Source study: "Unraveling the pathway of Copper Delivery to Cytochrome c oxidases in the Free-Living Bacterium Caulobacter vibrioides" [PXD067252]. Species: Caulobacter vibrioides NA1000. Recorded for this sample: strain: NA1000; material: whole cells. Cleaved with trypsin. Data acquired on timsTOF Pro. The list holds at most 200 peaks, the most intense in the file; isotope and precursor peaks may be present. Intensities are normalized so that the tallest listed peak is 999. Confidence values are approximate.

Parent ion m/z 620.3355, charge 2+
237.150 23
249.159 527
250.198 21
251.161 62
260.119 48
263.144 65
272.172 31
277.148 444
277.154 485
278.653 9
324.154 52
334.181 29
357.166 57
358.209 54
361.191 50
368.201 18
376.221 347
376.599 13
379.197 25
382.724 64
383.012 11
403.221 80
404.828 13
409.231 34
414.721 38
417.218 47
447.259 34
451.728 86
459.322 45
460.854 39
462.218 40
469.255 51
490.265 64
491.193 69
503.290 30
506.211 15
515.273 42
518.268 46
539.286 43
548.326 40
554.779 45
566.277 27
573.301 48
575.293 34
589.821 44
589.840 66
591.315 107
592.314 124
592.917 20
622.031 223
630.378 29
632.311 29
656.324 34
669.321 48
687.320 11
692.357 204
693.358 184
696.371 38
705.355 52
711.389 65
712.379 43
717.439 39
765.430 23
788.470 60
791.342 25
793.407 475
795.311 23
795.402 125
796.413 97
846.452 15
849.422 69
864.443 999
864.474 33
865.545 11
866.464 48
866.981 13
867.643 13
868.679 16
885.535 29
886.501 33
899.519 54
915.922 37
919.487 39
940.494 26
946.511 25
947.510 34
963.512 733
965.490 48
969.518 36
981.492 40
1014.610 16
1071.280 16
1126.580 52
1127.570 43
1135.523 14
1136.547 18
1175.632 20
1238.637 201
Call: LYVATTTSLDR - 0.99
Mods: none; Calculated mass: 1238.6507 Da; Backbone bonds with an ion: 7 of 10; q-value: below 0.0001; Protein's organism: Caulobacter vibrioides; Observed mass: 1238.656 Da
Peak assignments: y8 = 864.443 | y9 = 963.512 | a2 = 249.159 | b2 = 277.154 | y7 = 793.407 | b3 = 376.221 | y6 = 692.357 | y6 13C = 693.358 | y5 = 591.315 | internal TTSL = 403.221 | y4 = 490.265 | b3-H2O = 358.209 | y10 = 1126.580 | y5-H2O = 573.301 | y10-H2O²⁺ = 554.779 | b4 = 447.259